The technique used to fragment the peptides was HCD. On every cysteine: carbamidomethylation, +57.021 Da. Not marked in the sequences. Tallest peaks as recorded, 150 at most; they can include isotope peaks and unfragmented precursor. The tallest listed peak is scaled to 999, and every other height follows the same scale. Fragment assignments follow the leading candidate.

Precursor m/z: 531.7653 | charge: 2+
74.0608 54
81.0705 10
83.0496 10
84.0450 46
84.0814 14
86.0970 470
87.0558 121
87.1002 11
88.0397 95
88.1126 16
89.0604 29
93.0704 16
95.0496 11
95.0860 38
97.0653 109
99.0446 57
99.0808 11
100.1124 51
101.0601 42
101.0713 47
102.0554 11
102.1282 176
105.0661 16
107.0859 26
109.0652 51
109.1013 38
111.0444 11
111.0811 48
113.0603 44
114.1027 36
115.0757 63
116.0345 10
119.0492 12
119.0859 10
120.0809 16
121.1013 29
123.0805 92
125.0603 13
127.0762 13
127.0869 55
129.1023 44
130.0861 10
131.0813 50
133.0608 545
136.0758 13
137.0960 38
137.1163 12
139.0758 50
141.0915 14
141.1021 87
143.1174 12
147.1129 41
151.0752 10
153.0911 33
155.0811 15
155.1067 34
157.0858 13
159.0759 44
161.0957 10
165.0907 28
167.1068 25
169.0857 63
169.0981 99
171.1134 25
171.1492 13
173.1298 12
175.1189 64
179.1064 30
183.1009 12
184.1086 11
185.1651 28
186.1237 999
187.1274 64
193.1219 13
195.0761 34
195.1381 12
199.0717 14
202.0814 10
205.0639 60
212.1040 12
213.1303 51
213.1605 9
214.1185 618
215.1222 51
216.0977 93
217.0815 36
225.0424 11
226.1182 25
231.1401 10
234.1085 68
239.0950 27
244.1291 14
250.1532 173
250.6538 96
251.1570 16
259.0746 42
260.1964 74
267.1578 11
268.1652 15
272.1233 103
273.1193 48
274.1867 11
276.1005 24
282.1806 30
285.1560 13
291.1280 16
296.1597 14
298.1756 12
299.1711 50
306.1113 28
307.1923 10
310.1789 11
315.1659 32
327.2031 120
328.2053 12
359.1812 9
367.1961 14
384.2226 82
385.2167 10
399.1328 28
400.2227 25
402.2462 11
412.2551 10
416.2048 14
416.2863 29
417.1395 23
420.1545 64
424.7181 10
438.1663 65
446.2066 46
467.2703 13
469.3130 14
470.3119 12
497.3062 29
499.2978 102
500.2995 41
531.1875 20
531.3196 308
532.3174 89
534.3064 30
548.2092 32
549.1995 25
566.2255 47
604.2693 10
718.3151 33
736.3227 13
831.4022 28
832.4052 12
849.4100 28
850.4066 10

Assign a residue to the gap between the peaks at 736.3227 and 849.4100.
gap=113.0873; residue=leucine or isoleucine (L/I); residue mass=113.0841

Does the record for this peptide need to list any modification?
Yes. Mods: oxidation on M7.

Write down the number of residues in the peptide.
10 residues long.

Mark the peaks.
mz,ion
133.0608,y1
234.1085,y2
291.1280,y3
438.1663,y4
566.2255,y5
736.3227,y7
849.4100,y8
214.1185,b2
327.2031,b3
384.2226,b4
497.3062,b5
116.0345,y1-NH3
216.0977,y2-H2O
217.0815,y2-NH3
273.1193,y3-H2O
420.1545,y4-H2O
548.2092,y5-H2O
549.1995,y5-NH3
718.3151,y7-H2O
831.4022,y8-H2O
310.1789,b3-NH3
367.1961,b4-NH3
87.0558,a1
186.1237,a2
469.3130,a5
131.0813,internal GT-CO
143.1174,internal IG-CO
159.0759,internal GT
171.1134,internal IG
185.1651,internal VI-CO
205.0639,internal M[+15.9949]G
213.1605,internal VI
276.1005,internal QM[+15.9949]
299.1711,internal GLQ
306.1113,internal M[+15.9949]GT
412.2551,internal IGLQ
446.2066,internal GLQM[+15.9949]
74.0608,imm T
84.0450,imm Q-NH3
86.0970,imm L/I
101.0713,imm Q
87.1002,imm L/I isotope
187.1274,a2 isotope
215.1222,b2 isotope
328.2053,b3 isotope
832.4052,y8-H2O isotope
850.4066,y8 isotope

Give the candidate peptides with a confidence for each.
NVIGLQM[+15.9949]GTN
Estimated probability: 99%